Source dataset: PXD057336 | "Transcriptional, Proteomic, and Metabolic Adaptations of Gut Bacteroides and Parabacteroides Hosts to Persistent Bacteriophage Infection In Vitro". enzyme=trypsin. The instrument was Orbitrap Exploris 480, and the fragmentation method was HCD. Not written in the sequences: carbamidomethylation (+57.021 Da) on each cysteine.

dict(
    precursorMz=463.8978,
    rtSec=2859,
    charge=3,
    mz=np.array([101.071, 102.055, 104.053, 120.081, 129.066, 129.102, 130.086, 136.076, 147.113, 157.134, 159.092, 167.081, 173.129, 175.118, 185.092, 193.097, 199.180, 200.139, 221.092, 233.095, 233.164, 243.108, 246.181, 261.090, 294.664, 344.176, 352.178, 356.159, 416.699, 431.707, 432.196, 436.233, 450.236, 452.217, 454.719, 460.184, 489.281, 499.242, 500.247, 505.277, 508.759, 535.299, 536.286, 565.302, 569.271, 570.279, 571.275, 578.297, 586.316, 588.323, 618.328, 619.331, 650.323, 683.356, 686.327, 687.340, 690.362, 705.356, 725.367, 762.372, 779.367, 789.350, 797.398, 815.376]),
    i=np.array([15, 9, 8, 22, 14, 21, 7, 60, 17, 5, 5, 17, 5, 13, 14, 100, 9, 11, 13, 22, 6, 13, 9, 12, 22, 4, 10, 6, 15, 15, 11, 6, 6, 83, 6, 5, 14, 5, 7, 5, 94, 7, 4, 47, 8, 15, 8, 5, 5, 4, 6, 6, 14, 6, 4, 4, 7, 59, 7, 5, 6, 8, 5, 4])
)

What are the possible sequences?
EMILAEDAEGRR
Probability: 0.99

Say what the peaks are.
102.055 = a1 | 104.053 = immonium M | 175.118 = y1 | 233.095 = a2 | 261.090 = b2 | 294.664 = y5(2+) | 352.178 = y6(2+) | 356.159 = b3-H2O | 416.699 = y7(2+) | 452.217 = y8(2+) | 500.247 = y9-NH3(2+) | 508.759 = y9(2+) | 565.302 = y10(2+) | 588.323 = y5 | 686.327 = y6-NH3 | 687.340 = b6
Further peaks fit a co-eluting peptide: M[+15.9949]EDVNFR, charge 2, m/z 463.71; its peaks: 436.233 = y3 | 535.299 = y4 | 650.323 = y5 | 779.367 = y6